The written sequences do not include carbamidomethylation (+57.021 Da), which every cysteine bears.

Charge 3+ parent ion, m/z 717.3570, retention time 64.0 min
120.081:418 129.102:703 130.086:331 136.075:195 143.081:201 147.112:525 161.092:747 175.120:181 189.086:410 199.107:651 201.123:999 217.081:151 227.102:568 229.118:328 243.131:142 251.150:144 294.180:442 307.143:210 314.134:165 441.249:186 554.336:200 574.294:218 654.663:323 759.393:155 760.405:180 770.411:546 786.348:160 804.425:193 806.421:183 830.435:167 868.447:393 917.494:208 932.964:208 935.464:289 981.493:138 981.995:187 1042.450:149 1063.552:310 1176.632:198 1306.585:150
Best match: TSPESETELIKEHDLFFK
Assignment confidence: 0.99
Other possibilities: -
Elemental formula: C97H148N22O33
Calculated monoisotopic mass: 2149.0579 Da
Precursor error: -4.1 ppm
Share of listed intensity explained: 77%
Bond coverage: 12 of 17
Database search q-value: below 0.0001
Protein match: Phospholipid-transporting ATPase IF (Atp11b, Q6DFW5)
Fragment assignments: 120.081 (immonium F) | 129.102 (y(1)-H2O) | 130.086 (y(1)-NH3) | 147.112 (y(1)) | 161.092 (a(2)) | 189.086 (b(2)) | 199.107 (int PE-CO) | 201.123 (int DL-CO) | 217.081 (int ES) | 227.102 (int PE) | 229.118 (int DL) | 243.131 (int EL) | 294.180 (y(2)) | 314.134 (int SPE) | 441.249 (y(3)) | 554.336 (y(4)) | 654.663 (y(16)+++) | 760.405 (y(12)++) | 806.421 (y(6)) | 868.447 (y(14)++) | 932.964 (y(15)++) | 935.464 (y(7)) | 981.493 (y(16)++) | 981.995 (y(16)++ isotope) | 1063.552 (y(8)) | 1176.632 (y(9))

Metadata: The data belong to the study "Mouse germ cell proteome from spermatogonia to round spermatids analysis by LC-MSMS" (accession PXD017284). Derived from Mus musculus. Experimental condition: material: male germ cells; time: round spermatids; fraction: fraction 1. Cleavage enzyme: trypsin. Recorded with HCD fragmentation (instrument: Q Exactive HF).